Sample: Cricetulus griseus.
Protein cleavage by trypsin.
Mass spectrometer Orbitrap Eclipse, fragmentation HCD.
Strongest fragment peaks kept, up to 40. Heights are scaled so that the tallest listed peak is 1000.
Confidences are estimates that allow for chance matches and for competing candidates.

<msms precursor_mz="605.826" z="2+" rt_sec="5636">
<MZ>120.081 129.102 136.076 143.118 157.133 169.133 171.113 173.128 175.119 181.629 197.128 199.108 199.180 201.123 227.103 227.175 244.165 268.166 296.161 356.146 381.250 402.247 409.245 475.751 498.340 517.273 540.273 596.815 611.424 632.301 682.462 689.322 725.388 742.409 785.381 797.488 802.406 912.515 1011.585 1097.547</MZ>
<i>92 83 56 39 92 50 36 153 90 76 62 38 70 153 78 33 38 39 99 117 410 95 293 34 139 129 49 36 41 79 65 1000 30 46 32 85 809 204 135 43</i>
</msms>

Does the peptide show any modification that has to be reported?
Yes, cyclisation to pyroglutamate on the N-terminus.

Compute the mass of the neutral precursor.
1209.637 Da, obtained as 2 × (m/z − 1.00728).

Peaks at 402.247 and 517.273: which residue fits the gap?
Between the peaks lies a gap of 115.026, matching aspartate (D), for which the residue mass is 115.027.

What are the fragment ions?
mz,ion
175.119,y1 +R
402.247,y3 +IN
517.273,y4 +D
632.301,y5 +D
689.322,y6 +G
802.406,y7 +I
296.161,b3 +[-17.0265]-QLA
409.245,b4 +I
785.381,y7-NH3
197.128,a2
268.166,a3
381.250,a4
596.815,prec-H2O 2+
143.118,IG-CO internal
171.113,IG internal
199.180,II-CO internal
227.175,II internal

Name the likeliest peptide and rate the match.
[-17.0265]-QLAIIGDDINR
Probability correct: 0.99

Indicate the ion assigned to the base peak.
The ion y6 gives the peak at m/z 689.322; it corresponds to the last 6 residues (GDDINR), charge 1+.

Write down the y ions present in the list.
y1, y3, y4, y5, y6 and y7.

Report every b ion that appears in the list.
b3 and b4.